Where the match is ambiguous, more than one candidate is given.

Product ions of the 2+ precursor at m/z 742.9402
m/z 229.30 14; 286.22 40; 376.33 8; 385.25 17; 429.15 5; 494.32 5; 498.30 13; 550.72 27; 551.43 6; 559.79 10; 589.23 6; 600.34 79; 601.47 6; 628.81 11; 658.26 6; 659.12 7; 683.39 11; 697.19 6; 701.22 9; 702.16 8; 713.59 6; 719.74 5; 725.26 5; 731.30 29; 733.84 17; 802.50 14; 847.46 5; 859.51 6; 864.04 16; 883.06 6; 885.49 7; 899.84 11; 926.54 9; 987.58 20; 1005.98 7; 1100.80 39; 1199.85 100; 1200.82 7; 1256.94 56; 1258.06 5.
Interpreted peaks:
m/z 229.30: y2
m/z 286.22: y3
m/z 385.25: y4
m/z 498.30: y5
m/z 600.34: b4
m/z 601.47: b4 isotope
m/z 683.39: y7
m/z 713.59: b5-H2O
m/z 731.30: b5
m/z 733.84: precursor-H2O^2
m/z 802.50: b6
m/z 859.51: b7
m/z 885.49: y9
m/z 987.58: b8
m/z 1100.80: b9
m/z 1199.85: b10
m/z 1200.82: b10 isotope
m/z 1256.94: b11
m/z 1258.06: b11 isotope
Peptide matches:
- [+229.1629]-GSLLMAGQLVGPL - secure, 99%
Modified residues: a TMT 6/10/11-plex tag on the N-terminus
Elemental formula: C64[13C]4H118N15[15N]O18S
Bonds covered: 8 of 12
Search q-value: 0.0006
Protein match: E3 ubiquitin-protein ligase HERC2 (PAPYR_6903, A0ABQ8UH86)
Location: 588-600
Taxon: Paratrimastix pyriformis

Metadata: The sample derives from Paratrimastix pyriformis. Conditions of this sample: material: cells; tmt channels: differential centrifugation subcellular fractions (LOPIT). For digestion, trypsin was used. For these measurements the instrument was Orbitrap Fusion and fragmentation was done by CID. The fragment scans are low resolution (about ±0.5 m/z).